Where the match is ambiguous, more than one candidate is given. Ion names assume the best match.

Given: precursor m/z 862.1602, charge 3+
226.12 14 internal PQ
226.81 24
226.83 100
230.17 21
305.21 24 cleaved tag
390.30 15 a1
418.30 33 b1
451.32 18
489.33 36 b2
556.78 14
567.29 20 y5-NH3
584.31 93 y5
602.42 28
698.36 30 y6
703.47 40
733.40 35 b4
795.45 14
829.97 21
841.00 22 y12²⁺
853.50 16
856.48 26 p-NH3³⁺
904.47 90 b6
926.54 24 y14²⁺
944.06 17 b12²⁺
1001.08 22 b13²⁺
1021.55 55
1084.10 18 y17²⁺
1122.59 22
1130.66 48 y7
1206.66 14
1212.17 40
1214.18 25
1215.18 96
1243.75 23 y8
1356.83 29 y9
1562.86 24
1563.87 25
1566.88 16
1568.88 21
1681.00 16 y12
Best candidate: [TMTpro]-IAEDGNPQVLIK[TMTpro]NPPSQR
Match confidence: 0.99
Other contenders: none in contention
Modifications: a TMTpro tag on the N-terminus and a TMTpro tag on K12; Formula: C101[13C]14H192N28[15N]4O34; Precursor mass error: -1.6 ppm; Explained intensity: 50%; Bonds covered: 9 of 17; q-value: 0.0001; Measured neutral mass: 2583.459 Da

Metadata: The protease here was trypsin. Instrument | Orbitrap Fusion Lumos.